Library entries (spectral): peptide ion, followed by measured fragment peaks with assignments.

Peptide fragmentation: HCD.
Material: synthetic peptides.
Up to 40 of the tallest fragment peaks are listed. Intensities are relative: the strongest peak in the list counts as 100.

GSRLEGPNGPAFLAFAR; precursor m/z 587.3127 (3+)
- 120.081 (29) "imm. F"
- 169.097 (11) "int(PA)"
- 175.119 (9) "y1+"
- 393.224 (30) "y3+"
- 426.204 (13) "b9-NH3++"
- 434.716 (16) "b9++"
- 446.755 (48) "y8++"
- 460.733 (18)
- 464.261 (100) "y4+"
- 474.731 (15) "b10-NH3++"
- 496.253 (10)
- 509.755 (12) "b11-H2O++"
- 510.250 (26) "b11-NH3++"
- 518.761 (11) "b11++"
- 524.816 (14)
- 543.288 (21) "b5+"
- 569.786 (9)
- 577.345 (87) "y5+"
- 581.355 (29)
- 581.644 (28)
- 583.783 (13) "b12-NH3++"
- 600.312 (24) "b6+"
- 637.900 (11)
- 694.922 (17)
- 714.389 (11)
- 724.414 (88) "y6+"
- 741.924 (8)
- 759.444 (9)
- 795.451 (38) "y7+"
- 811.406 (25) "b8+"
- 816.957 (9)
- 840.430 (7) "a9+"
- 845.467 (12)
- 850.416 (18) "b9-H2O+"
- 851.408 (12) "b9-NH3+"
- 868.427 (44) "b9+"
- 892.504 (35) "y8+"
- 949.524 (12) "y9+"
- 1019.491 (20) "b11-NH3+"
- 1036.521 (13) "b11+"
Probability: 0.99